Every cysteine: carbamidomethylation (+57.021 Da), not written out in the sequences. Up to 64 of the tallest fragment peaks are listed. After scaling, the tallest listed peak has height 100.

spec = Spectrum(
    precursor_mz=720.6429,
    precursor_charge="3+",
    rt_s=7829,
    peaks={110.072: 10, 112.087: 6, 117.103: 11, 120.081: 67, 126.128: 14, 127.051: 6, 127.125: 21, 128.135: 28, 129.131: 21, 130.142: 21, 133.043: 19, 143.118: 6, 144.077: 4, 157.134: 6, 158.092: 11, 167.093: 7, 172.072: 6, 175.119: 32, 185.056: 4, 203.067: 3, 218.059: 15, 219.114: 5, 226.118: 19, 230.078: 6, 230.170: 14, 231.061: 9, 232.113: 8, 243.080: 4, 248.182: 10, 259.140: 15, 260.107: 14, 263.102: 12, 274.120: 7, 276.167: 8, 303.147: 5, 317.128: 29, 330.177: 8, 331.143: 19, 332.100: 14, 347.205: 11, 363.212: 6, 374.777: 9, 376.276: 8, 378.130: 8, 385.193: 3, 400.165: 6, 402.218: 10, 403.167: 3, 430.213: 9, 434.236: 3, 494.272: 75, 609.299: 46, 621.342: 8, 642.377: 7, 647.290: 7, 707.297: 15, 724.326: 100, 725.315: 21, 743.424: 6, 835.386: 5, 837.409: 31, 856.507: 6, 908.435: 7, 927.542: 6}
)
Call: VCGLCGNFDDNAIN(deam)DFATR (99%)
Elemental formula: C89H134N26O33S2
Mass error: +1.0 ppm
Protein: Mucin-5B (MUC5B, Q9HC84)
Residues: 1022-1040
Species: Homo sapiens
Observed mass: 2158.907 Da
Residues the ladder does not order: V1-C2, C5-A12
Marked peaks: 112.087 = imm(R-NH3), 120.081 = imm(F), 133.043 = imm(C(cam)), 144.077 = GN-CO internal, 158.092 = y_1-NH3, 172.072 = GN internal, 175.119 = y_1, 203.067 = DD-CO internal, 218.059 = CG internal, 219.114 = FA internal, 230.078 = DN internal, 231.061 = DD internal, 232.113 = a_2, 259.140 = y_2-NH3, 260.107 = b_2, 263.102 = FD internal, 274.120 = LC internal, 276.167 = y_2, 317.128 = b_3, 330.177 = y_3-NH3, 331.143 = CGL internal, 332.100 = CGN internal, 347.205 = y_3, 378.130 = FDD internal, 402.218 = a_4, 430.213 = b_4, 494.272 = y_4, 609.299 = y_5, 707.297 = y_6-NH3, 724.326 = y_6, 837.409 = y_7

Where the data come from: Biological source: Homo sapiens. Sample details: material: induced sputum supernatant. Enzyme: trypsin. Fragmentation technique: HCD.